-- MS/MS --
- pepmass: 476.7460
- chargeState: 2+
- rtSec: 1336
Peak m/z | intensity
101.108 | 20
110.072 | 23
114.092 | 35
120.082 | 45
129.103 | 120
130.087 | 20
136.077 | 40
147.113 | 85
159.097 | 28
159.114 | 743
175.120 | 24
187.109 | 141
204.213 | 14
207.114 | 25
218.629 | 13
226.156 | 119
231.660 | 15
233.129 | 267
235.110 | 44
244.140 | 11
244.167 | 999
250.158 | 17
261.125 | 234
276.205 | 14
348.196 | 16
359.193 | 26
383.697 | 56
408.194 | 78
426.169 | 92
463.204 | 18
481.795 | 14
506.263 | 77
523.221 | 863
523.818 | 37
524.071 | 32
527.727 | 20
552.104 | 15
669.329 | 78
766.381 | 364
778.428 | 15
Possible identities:
  SVPYFDPK (confidence 99%)
Modified residues: none | Error: +7.6 ppm | Bond coverage: 6 of 7 | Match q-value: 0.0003 | Order not shown by the fragments: S1-V2
Peak assignments: 147.113 (y1); 244.167 (y2); 359.193 (y3); 506.263 (y4); 669.329 (y5); 766.381 (y6); 383.697 (y6++); 187.109 (b2); 129.103 (y1-H2O); 130.087 (y1-NH3); 226.156 (y2-H2O); 159.114 (a2); 233.129 (internal PY-CO); 261.125 (internal PY); 408.194 (internal PYF); 426.169 (internal YFD); 523.221 (internal PYFD); 101.108 (imm K); 120.082 (imm F); 136.077 (imm Y)

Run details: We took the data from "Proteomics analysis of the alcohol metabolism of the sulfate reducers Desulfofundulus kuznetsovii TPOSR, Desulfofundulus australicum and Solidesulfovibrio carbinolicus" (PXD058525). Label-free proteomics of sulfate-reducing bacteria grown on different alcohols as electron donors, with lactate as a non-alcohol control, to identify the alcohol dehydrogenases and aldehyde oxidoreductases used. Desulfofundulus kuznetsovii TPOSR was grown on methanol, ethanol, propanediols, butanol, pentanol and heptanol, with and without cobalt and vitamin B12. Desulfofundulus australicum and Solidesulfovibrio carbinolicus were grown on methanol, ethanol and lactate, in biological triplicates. Digestion: trypsin. The measurements used Orbitrap Exploris 480 as the mass spectrometer and HCD for fragmentation.